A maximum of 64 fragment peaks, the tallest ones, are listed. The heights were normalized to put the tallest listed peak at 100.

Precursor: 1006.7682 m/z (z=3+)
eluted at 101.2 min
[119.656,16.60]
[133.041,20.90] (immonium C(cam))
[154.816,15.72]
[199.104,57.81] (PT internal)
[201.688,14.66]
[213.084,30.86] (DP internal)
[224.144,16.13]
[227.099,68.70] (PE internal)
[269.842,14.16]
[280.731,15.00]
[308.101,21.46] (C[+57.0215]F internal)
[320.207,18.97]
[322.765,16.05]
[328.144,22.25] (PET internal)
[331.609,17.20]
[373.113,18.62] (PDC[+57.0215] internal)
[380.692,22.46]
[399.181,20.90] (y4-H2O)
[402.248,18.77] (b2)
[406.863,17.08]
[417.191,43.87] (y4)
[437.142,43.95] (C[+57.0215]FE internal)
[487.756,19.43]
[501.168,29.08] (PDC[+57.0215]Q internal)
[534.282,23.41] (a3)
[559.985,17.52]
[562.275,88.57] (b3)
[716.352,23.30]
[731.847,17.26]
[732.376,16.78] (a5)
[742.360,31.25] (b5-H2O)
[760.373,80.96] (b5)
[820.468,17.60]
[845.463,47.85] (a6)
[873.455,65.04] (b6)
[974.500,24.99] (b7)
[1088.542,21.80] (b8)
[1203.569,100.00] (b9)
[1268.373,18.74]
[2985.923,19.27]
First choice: [+229.1629]-TAC[+57.0215]PTITNDPDC[+57.0215]QSLC[+57.0215]FEVYPETA
Confidence: 0.90
Molecular formula: C125[13C]4H197N30[15N]O46S3
Calculated mass: 3017.3296 Da
Explained intensity: 74%
Backbone bonds with an ion: 8 of 23
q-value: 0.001
Neutral mass: 3017.283 Da
Cleavage: one end was not made by the enzyme
Order not fixed by the main ion series: T1-A2, P4-T5, P10-Y20, P21-A24

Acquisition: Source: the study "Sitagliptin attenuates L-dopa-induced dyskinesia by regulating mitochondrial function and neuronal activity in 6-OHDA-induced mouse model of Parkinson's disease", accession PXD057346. Species: Mus musculus. Conditions of this sample: run type: fraction series; material: striatum; mixed conditions: vehicle + L-dopa and sitagliptin + L-dopa; fraction: fraction 05. Proteins were digested with trypsin. These are HCD spectra acquired on Orbitrap Exploris 240.